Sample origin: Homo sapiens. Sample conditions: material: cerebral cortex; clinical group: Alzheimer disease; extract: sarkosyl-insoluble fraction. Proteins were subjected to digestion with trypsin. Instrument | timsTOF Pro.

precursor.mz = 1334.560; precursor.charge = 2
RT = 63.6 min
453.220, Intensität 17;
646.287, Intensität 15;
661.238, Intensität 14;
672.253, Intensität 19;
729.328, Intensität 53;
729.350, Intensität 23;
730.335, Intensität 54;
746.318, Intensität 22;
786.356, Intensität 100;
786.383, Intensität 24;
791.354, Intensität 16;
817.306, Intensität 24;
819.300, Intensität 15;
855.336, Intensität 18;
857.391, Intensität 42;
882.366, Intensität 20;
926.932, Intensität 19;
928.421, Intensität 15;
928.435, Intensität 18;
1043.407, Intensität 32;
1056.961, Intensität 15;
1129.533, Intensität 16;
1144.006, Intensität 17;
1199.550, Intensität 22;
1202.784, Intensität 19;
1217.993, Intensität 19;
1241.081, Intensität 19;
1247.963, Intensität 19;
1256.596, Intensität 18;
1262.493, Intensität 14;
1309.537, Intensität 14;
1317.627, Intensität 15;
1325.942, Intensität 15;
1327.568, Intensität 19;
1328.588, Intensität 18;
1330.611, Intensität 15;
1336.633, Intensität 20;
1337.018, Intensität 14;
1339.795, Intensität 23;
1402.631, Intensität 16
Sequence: FSFC(+71.04)C(+71.04)SPEPEAEAEAAAGPGPC(+71.04)ER (0.90)
Molecular formula: C112H166N30O40S3
Share of listed intensity explained: 36%
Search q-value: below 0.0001
Neutral mass: 2667.105 Da
Stretches of unproven order: F1-C4, C5-S6, P7-E8, P9-A11, A13-A15, P19-R24
What each peak is:
729.328 y6
786.356 y7
817.306 b6
857.391 y8
928.435 y9
1043.407 b8
1056.961 y20^2
1199.550 y12
1328.588 y13